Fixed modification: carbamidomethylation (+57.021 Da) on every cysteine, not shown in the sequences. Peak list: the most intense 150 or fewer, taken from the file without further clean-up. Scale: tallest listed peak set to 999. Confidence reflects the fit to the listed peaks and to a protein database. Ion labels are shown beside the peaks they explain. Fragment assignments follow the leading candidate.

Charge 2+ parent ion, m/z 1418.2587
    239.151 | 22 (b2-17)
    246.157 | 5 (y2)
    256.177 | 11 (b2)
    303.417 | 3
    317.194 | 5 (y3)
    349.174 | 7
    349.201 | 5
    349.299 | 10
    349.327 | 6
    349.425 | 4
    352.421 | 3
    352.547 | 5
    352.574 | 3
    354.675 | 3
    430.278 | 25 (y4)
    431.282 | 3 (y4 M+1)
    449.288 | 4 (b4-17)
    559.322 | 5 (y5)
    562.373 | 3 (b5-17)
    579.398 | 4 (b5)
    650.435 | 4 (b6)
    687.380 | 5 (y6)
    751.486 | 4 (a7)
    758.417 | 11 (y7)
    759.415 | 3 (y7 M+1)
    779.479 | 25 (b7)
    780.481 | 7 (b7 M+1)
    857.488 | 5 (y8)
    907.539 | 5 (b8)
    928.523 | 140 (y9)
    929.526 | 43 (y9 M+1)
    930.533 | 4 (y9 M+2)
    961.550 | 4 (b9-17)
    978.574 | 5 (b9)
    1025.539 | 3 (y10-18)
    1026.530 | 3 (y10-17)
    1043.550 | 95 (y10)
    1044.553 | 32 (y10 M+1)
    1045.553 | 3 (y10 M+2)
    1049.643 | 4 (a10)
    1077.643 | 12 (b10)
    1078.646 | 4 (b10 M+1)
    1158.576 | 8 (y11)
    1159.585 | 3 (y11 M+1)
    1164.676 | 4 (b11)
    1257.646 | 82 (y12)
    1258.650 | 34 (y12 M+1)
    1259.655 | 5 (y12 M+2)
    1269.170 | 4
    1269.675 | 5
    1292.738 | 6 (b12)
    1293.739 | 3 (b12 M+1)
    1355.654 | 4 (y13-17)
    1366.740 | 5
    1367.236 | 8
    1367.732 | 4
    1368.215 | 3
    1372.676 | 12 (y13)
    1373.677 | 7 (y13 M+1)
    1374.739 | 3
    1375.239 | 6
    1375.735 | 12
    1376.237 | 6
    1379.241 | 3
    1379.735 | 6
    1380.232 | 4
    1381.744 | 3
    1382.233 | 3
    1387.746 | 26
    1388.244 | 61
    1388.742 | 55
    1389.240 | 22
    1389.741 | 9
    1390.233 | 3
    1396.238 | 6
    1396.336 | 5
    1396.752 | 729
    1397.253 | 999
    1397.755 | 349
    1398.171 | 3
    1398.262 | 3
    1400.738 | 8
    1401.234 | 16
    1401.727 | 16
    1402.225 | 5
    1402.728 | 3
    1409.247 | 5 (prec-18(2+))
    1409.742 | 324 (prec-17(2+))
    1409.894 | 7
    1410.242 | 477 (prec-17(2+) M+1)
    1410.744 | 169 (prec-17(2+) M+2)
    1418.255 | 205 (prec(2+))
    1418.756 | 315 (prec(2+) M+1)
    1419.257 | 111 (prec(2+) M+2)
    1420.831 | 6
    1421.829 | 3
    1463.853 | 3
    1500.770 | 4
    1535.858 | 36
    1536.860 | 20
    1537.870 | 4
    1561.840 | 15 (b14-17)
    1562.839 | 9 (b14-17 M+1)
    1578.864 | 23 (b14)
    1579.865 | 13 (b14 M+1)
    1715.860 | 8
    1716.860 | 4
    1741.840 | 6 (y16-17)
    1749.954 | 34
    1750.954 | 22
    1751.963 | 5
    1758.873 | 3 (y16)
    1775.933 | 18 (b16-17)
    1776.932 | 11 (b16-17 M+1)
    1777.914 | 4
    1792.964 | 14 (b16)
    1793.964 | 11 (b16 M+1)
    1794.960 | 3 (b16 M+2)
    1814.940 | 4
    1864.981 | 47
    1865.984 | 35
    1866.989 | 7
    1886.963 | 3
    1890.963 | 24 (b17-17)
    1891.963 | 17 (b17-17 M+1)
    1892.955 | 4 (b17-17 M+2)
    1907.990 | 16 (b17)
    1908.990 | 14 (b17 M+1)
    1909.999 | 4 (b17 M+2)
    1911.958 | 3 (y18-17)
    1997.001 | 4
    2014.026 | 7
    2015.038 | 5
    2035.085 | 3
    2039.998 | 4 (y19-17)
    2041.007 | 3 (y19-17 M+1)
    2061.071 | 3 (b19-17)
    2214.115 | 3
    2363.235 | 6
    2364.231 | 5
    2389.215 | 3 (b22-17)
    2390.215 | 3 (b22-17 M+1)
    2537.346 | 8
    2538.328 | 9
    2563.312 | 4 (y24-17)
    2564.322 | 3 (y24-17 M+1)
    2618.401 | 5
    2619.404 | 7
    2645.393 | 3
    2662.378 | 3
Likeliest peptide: VRPLLAEQAVSQK[Carbamyl]DVDDAVAQELAAR 35%
Measured neutral mass: 2834.503 Da

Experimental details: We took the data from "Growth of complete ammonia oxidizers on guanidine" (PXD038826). The biological source of the sample is Candidatus Nitrospira inopinata. Cells lysed in urea/thiourea, reduced with DTT, alkylated with iodoacetamide, trypsin digested, desalted on C18 ZipTips; nanoLC-MS on Q Exactive HF, Orbitrap MS 350-1550 m/z at 120,000 resolution. Cleaved with trypsin. The peptide ions were fragmented by HCD; the mass spectrometer was Q Exactive HF.